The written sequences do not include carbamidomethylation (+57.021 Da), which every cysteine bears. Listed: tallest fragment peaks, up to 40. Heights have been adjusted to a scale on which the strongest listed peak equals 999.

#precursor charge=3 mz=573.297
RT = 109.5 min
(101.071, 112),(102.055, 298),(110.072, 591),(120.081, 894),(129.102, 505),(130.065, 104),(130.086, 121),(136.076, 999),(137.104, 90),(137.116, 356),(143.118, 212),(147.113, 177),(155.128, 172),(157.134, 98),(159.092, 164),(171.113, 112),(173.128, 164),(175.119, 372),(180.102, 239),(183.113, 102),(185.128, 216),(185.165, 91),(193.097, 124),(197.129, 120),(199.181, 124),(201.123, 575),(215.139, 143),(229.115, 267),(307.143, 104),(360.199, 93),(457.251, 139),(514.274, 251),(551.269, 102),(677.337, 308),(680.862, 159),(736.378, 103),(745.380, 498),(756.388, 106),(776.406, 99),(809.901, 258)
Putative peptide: VEELERWVYGPGGAR
Estimated probability: 99%
Other candidates: none close
Modified residues: none | Chemical formula: C77H116N22O23 | Bonds covered: 10 of 14 | Protein: Dynactin subunit 3 (DCTN3, O75935) | Taxon: Homo sapiens | Order taken from the database: L4-R6, G12-A14
Peaks accounted for: {"imm(Y)": 136.076, "a2": 201.123, "y13++": 745.380, "y1": 175.119, "y7": 677.337, "imm(E)": 102.055, "b2": 229.115, "y14++": 809.901, "y6": 514.274, "imm(W)": 159.092, "y12++": 680.862, "y5": 457.251, "b6": 756.388, "y13-H2O++": 736.378, "y8": 776.406, "y4": 360.199}

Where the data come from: The sample material stems from Homo sapiens. Cleaved with trypsin. The experiment used HCD for fragmentation.